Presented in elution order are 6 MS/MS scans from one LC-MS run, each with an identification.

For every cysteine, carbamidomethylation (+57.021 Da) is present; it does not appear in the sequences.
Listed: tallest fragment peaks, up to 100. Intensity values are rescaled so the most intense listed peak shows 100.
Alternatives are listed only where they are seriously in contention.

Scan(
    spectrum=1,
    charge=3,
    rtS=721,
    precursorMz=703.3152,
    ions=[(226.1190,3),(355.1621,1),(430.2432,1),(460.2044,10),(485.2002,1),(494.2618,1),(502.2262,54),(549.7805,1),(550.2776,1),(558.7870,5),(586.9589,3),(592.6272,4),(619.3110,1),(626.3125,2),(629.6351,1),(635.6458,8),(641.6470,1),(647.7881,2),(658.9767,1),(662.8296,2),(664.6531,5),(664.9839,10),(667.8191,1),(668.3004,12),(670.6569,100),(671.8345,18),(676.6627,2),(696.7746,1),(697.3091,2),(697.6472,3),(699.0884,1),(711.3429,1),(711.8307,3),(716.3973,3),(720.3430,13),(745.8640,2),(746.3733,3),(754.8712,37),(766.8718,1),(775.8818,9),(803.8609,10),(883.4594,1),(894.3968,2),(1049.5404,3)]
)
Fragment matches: y4+ (460.20), y6+ +KK (716.40), y8++ +RD (494.26), y9++ +E (558.79), y11++ +PE (671.83), y13++ +PS[Phospho] (803.86), b4+ (502.23), b11++ (696.77), y9-H2O++ (549.78), y9-NH3++ (550.28), y11-H2O++ (662.83), y13-H3PO4++ (754.87), b4-NH3+ (485.20), b6-H3PO4+ (668.30), b8-H3PO4+ (894.40), b11-H3PO4++ (647.79), b12-H3PO4++ (711.83), b13-H3PO4++ (775.88), precursor-H3PO4+++ (670.66), precursor-H2O+++ (697.31), internal PQ (226.12), internal PQE (355.16), precursor-H2O+++ M+1 (697.65)
Match: RETDPS[Phospho]PEERDKKPQES
Posterior probability: 90%
Alternative assignments: -
PTMs: phosphorylation on S6 | Intensity explained: 81% | Cleavages seen: 6 of 16 | Neutral mass: 2106.924 Da | Order not shown by the fragments: R1-D4, P5-S6, P7-E8, R10-D11, P14-S17

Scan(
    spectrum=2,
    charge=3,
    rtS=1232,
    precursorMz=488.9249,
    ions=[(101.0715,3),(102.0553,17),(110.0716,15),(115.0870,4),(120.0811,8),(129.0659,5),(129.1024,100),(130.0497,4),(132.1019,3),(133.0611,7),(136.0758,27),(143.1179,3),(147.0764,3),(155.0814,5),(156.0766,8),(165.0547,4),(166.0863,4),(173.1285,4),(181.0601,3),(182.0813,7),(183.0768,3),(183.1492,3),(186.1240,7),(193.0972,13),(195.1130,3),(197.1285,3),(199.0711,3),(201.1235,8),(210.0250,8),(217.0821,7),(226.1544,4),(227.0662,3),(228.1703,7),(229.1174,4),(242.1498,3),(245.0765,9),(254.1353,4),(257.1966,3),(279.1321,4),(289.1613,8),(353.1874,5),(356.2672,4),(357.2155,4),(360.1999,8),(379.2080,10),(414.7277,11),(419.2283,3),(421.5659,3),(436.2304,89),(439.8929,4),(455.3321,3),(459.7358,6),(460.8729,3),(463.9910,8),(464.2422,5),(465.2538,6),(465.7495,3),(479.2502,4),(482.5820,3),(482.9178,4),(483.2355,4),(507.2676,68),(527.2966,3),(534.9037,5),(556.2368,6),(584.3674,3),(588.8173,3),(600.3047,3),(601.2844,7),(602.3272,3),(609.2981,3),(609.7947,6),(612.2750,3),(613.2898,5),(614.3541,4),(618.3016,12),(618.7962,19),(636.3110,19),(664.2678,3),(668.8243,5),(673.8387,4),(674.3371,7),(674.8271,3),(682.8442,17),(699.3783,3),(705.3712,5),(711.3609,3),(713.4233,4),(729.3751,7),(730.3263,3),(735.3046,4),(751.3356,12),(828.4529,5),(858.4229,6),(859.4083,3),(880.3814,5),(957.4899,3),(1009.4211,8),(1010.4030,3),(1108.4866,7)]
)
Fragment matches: y1+ +F (166.09), y3+ +GR (379.21), y4+ +G (436.23), y5+ +A (507.27), y5++ (254.14), y6+ +E (636.31), y7+ +D (751.34), y8+ +E (880.38), y9+ +E (1009.42), y10+ +V (1108.49), y11++ +K (618.80), y12++ +K (682.84), b2+ +VK (228.17), b3+ +K (356.27), b4+ +V (455.33), b6+ +EE (713.42), b6++ (357.22), b7+ +D (828.45), b7++ (414.73), b8+ +E (957.49), b8++ (479.25), y6-H2O+ (618.30), y11-H2O++ (609.79), y12-H2O++ (673.84), y12-NH3++ (674.34), precursor-H2O+++ (482.58), precursor-NH3+++ (482.92), internal AG-CO (101.07), internal AG (129.07), internal VE-CO (201.12), internal ED-CO (217.08), internal ED-H2O (227.07), internal VE (229.12), internal ED (245.08), internal KK (257.20), immonium E (102.06), immonium F (120.08)
Match: VKKVEEDEAGGRF via the M+1 peak
Posterior probability: 90%
Alternative assignments: -
PTMs: none | Intensity explained: 50% | Cleavages seen: 11 of 12 | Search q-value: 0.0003 | Neutral mass: 1463.753 Da (M+1 peak) | Order not shown by the fragments: G11-R12

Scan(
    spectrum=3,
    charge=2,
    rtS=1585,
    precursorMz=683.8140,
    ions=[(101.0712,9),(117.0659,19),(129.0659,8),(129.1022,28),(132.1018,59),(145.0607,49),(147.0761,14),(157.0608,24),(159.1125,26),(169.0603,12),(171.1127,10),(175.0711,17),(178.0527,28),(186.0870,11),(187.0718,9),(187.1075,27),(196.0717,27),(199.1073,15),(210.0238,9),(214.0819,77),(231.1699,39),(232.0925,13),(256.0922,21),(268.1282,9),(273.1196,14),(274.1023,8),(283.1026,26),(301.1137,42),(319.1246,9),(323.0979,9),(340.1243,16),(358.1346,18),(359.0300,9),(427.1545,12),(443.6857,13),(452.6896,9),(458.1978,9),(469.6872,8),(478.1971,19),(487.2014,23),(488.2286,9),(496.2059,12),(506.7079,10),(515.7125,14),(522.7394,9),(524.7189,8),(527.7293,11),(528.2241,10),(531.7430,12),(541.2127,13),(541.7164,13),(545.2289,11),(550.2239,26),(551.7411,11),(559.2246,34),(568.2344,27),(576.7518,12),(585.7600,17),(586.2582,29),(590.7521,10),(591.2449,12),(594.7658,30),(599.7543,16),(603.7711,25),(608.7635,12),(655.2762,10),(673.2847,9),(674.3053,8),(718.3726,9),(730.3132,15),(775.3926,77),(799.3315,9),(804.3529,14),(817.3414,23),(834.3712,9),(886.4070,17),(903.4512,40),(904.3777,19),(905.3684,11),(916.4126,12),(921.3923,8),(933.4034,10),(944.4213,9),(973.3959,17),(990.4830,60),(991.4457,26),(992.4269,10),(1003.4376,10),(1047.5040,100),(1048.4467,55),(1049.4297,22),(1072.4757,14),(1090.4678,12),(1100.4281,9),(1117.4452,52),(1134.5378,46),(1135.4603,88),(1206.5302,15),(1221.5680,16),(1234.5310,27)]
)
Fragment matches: y1+ +L (132.10), y2+ +V (231.17), y6+ (718.37), y7+ +G (775.39), y8+ +Q (903.45), y9+ +S (990.48), y10+ +G (1047.50), y11+ +S (1134.54), y12+ +S (1221.57), b2+ +GS (145.06), b3+ +S (232.09), b4+ +S (319.12), b9+ (804.35), b10+ +E (933.40), b11++ +D (524.72), b12+ +S (1135.46), b12++ (568.23), b13+ +V (1234.53), b3-H2O+ (214.08), b4-H2O+ (301.11), b5-H2O+ (358.13), b10-H2O++ (458.20), b11-H2O++ (515.71), b12-H2O+ (1117.45), b12-H2O++ (559.22), b13-H2O++ (608.76), a2+ (117.07), a13+ (1206.53), precursor-H2O++ (674.31), internal SS-CO (147.08), internal SS-H2O (157.06), internal SV-CO (159.11), internal SS (175.07), internal QG (186.09), internal SV (187.11), internal GSQ (273.12), immonium Q (101.07)
Match: GSSSGSQGREDSVL via the M+1 peak
Posterior probability: 99%
Alternative assignments: -
PTMs: none | Intensity explained: 54% | Cleavages seen: 12 of 13 | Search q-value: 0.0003 | Neutral mass: 1365.613 Da (M+1 peak) | Order not shown by the fragments: G1-S2

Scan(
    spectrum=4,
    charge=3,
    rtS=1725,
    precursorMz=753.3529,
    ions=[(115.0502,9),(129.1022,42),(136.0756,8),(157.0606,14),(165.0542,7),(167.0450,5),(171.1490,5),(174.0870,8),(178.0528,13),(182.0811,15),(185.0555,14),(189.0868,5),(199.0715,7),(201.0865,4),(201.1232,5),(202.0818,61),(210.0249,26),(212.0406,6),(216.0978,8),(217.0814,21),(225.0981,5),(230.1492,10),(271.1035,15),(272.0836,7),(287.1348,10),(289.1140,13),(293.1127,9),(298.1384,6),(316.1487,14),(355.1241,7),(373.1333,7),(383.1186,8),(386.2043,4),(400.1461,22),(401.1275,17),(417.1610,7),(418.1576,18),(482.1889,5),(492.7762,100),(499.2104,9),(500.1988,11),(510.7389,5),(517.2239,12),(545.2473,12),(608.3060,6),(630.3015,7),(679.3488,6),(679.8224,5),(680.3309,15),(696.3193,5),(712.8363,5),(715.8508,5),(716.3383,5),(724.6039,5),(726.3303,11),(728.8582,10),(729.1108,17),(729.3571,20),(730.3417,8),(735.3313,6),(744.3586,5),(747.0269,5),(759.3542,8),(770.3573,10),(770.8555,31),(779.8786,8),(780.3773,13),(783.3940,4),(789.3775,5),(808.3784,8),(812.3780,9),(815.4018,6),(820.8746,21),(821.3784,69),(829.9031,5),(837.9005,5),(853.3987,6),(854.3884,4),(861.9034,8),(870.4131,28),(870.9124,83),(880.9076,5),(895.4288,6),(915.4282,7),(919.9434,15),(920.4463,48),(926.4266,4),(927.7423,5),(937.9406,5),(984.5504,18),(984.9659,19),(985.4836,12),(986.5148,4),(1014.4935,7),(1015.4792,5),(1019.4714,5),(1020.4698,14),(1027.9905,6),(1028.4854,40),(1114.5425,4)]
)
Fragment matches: y1+ +Y (182.08), y6+ (726.33), y7+ +Q (854.39), y14++ (770.36), y15++ +T (820.87), y16++ +V (870.41), y17++ +V (919.94), y19++ +SE (1027.99), b2+ +SN (202.08), b3+ +S (289.11), b4+ +E (418.16), b5+ +V (517.22), b16++ (829.90), b18++ +TD (937.94), y2-H2O+ (293.11), y16-NH3++ (861.90), y19-NH3++ (1019.47), b2-NH3+ (185.06), b3-H2O+ (271.10), b3-NH3+ (272.08), b4-H2O+ (400.15), b4-NH3+ (401.13), b5-H2O+ (499.21), b5-NH3+ (500.20), a2+ (174.09), internal SEV-H2O (298.14), internal SEV (316.15), internal TDAE (417.16), immonium Y (136.08), y14++ M+1 (770.86), y15++ M+1 (821.38), y16++ M+1 (870.91), y17++ M+1 (920.45), y19++ M+1 (1028.49)
Match: SNSEVVTGSGRQEAQKTDAEY via the M+2 peak
Posterior probability: 99%
Alternative assignments: -
PTMs: none | Intensity explained: 50% | Cleavages seen: 11 of 20 | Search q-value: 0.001 | Neutral mass: 2257.037 Da (M+2 peak) | Order not shown by the fragments: S1-N2, G8-A14, T17-D18, A19-E20

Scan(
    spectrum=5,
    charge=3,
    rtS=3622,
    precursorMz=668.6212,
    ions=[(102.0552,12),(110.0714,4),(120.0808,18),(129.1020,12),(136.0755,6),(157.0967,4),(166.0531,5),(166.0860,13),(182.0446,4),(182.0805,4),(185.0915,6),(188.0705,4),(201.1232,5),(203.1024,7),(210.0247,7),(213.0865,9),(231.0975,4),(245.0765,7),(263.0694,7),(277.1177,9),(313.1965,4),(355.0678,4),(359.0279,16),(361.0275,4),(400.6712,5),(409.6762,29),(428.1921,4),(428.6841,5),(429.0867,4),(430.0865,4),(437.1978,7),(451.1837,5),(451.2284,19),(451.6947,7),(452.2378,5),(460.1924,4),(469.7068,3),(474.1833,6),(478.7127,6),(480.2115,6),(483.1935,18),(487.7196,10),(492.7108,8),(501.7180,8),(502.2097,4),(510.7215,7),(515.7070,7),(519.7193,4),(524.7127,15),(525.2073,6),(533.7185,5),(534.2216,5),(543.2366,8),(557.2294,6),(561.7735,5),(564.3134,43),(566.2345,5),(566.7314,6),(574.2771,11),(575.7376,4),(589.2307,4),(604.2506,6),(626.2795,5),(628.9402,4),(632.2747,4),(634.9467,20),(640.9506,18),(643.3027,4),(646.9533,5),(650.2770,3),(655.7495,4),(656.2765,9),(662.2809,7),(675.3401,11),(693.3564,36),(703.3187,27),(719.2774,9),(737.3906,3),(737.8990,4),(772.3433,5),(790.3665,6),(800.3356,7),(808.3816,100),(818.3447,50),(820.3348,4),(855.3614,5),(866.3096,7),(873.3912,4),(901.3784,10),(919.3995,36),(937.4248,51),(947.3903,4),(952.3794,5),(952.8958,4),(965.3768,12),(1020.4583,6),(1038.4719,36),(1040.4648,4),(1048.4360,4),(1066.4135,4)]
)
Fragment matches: y1+ +F (166.09), y3+ +RE (451.23), y4+ +L (564.31), y5+ +E (693.36), y6+ +D (808.38), y7+ +E (937.42), y8+ +T (1038.47), b2+ +VG (157.10), b3+ +R (313.20), b5+ +CT (574.28), b6+ +E (703.32), b7+ +D (818.34), b7++ (409.68), b8+ +M[Oxidation] (965.38), b8++ (483.19), b9++ +T (533.72), b11++ +ED (655.75), y2-H2O+ (277.12), y5-H2O+ (675.34), y6-H2O+ (790.37), y8-H2O+ (1020.46), b7-H2O+ (800.34), b7-H2O++ (400.67), b8-CH4SO+ (901.38), b8-H2O++ (474.18), b9-H2O++ (524.71), b9-NH3++ (525.21), b10-H2O++ (589.23), a2+ (129.10), precursor-CH4SO+++ (646.95), precursor-H2O+++ (662.28), internal TE-CO (203.10), internal TE-H2O (213.09), internal TE (231.10), internal ED (245.08), internal DM[Oxidation] (263.07), immonium E (102.06), immonium F (120.08), b9++ M+1 (534.22)
Match: VGRCTEDM[Oxidation]TEDELREF via the M+1 peak
Posterior probability: 99%
Alternative assignments: -
PTMs: oxidation on M8 | Intensity explained: 63% | Cleavages seen: 12 of 15 | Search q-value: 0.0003 | Neutral mass: 2002.842 Da (M+1 peak) | Order not shown by the fragments: V1-G2, C4-T5, R14-E15

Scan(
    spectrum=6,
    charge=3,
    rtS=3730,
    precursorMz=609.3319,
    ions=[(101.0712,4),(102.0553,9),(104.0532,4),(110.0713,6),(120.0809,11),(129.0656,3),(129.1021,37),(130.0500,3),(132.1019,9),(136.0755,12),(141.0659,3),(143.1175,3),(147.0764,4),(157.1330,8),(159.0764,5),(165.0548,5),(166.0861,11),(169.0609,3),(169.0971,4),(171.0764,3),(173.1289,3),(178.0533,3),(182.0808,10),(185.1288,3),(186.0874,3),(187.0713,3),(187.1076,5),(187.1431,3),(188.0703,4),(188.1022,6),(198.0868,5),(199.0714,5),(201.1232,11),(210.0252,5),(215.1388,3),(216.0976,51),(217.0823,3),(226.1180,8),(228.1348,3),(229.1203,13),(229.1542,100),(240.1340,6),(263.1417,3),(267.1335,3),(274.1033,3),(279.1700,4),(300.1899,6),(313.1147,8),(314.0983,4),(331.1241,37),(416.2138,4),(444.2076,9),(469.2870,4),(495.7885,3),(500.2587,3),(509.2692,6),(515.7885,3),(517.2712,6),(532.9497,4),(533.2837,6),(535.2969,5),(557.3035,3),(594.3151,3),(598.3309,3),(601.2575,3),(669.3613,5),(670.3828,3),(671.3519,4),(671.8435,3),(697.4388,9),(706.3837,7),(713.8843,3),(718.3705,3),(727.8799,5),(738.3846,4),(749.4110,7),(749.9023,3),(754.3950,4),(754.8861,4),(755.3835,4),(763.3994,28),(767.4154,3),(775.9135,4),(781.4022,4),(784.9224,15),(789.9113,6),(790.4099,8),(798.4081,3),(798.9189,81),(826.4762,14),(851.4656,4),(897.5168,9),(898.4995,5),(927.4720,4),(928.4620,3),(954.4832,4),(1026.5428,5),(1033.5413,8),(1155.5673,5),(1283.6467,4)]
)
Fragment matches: y1+ +L (132.10), y2+ +P (229.15), y3+ +A (300.19), y7+ (697.44), y8+ +E (826.48), y9+ +A (897.52), y10+ +E (1026.54), b2+ +AN (186.09), b5+ +KKD (557.30), b6+ +L (670.38), b8+ +EE (928.46), b9++ +A (500.26), b12++ +EGR (671.35), b13++ +L (727.88), b14++ +A (763.40), b15++ +A (798.92), b2-NH3+ (169.06), b14-H2O++ (754.40), b14-NH3++ (754.89), b15-H2O++ (789.91), b15-NH3++ (790.41), internal AAP (240.13), immonium E (102.06), b14-NH3++ M+1 (755.38)
Match: ANKKDLEEAEGRLAAPL via the M+1 peak
Posterior probability: 99%
Alternative assignments: -
PTMs: none | Intensity explained: 40% | Cleavages seen: 12 of 16 | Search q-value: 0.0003 | Neutral mass: 1824.974 Da (M+1 peak) | Order not shown by the fragments: A1-N2, K3-D5, G11-R12

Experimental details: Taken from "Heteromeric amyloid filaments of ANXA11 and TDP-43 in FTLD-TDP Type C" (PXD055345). Derived from Homo sapiens. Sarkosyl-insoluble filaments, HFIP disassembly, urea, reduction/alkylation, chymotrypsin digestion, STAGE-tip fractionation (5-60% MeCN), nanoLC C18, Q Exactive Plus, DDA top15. The sample: material: prefrontal cortex, sarkosyl-insoluble filament extract; clinical group: FTLD-TDP type C; extract: sarkosyl-insoluble, chymotrypsin digest; fraction: 1. Cleaved with chymotrypsin. Fragment spectra were generated by HCD and measured on Q Exactive Plus.